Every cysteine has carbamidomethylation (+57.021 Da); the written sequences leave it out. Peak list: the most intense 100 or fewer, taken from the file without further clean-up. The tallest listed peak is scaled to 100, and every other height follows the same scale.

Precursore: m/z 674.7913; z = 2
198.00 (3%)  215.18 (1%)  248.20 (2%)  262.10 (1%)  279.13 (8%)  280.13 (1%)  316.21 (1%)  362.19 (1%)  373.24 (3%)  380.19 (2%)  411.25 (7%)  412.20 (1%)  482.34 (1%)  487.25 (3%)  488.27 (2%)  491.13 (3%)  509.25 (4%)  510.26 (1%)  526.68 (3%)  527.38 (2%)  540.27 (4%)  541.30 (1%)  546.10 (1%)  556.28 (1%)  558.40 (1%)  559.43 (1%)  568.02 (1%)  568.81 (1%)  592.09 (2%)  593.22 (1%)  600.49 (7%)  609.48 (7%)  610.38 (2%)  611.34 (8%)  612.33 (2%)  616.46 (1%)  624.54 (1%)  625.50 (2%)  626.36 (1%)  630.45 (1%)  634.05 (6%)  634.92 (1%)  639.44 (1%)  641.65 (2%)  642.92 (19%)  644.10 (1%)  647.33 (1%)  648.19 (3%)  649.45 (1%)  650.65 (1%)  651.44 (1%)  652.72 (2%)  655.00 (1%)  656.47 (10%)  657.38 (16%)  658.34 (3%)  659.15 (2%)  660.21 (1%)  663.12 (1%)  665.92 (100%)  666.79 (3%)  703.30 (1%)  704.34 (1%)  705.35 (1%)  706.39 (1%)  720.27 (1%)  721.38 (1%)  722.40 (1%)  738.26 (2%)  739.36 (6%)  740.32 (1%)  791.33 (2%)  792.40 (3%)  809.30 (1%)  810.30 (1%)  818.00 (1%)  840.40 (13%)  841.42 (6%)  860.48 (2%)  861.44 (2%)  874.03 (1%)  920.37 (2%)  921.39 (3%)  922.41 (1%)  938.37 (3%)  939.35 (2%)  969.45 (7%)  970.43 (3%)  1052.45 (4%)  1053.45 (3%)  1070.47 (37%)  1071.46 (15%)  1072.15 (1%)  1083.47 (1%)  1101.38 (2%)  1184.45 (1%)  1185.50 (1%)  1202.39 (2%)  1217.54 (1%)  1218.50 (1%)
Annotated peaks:
y2 248.20
b2 279.13
b3 380.19
y3 411.25
y3 iso1 412.20
b4-H2O 491.13
b4 509.25
b4 iso1 510.26
y4 540.27
y4 iso1 541.30
y10++ 609.48
y5 611.34
y5 iso1 612.33
precursor-H2O++ 665.92
y6 739.36
y6 iso1 740.32
b7-H2O 791.33
b7-NH3 792.40
y7 840.40
y7 iso1 841.42
b8-H2O 920.37
b8-NH3 921.39
b8-NH3 iso1 922.41
b8 938.37
b8 iso1 939.35
y8 969.45
y8 iso1 970.43
y9-H2O 1052.45
y9 1070.47
y9 iso1 1071.46
b9 1101.38
Suggested sequence: MM[Oxidation]TETQAEYTK
Est. probability: 0.95
Formula: C55H89N13O22S2; Calculated mass: 1347.5687 Da; Mass error: -0.4 ppm; Bonds covered: 9 of 10; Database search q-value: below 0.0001; Precursor neutral mass: 1347.568 Da

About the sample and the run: Origin (species): Magallana gigas. Sample details: material: gill mitochondria; extract: phosphoprotein-enriched mitochondrial proteins. For digestion, trypsin was used. Fragment tolerance: 0.5 m/z.